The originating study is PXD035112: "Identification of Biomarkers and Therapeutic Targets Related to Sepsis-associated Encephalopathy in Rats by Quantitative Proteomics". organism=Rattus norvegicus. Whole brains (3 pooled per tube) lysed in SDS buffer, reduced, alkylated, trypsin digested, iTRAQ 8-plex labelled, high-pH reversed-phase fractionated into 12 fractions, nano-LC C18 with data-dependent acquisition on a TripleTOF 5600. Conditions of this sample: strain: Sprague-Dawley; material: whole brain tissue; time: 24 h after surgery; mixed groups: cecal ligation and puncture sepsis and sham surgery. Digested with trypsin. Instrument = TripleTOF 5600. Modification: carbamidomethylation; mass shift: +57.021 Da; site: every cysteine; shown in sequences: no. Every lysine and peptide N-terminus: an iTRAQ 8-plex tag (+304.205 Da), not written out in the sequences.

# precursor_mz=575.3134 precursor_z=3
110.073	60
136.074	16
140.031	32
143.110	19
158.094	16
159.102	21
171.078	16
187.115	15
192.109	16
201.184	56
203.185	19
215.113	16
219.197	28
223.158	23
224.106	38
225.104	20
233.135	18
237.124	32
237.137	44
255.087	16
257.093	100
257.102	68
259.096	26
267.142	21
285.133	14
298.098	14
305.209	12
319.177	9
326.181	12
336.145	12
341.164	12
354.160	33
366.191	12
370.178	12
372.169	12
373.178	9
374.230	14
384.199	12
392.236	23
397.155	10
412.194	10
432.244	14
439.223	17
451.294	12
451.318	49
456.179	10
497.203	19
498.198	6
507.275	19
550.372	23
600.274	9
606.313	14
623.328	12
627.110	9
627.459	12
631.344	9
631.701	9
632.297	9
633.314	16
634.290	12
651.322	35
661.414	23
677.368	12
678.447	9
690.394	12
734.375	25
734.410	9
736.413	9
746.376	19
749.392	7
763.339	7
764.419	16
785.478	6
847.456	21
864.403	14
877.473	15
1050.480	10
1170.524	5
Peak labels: 319.177 y3 +SGR; 606.313 y6 +SSL; 677.368 y7 +A; 734.375 y8 +G; 847.456 y9 +L; 507.275 b2 +SD; 651.322 b4 +GS; 764.419 b5 +L; 158.094 y1-NH3; 215.113 y2-NH3; 633.314 b4-H2O; 623.328 a4; 736.413 a5
Peptide matches:
#1 SDGSLLLGASSLSGR (prob. 90%)
Modifications: only the fixed ones; Monoisotopic mass: 1722.9419 Da; Error: -13.6 ppm; Explained intensity: 15%; Protein: Methylosome protein WDR77 (Wdr77, Q4QR85); Taxon: Rattus norvegicus; Observed mass: 1722.918 Da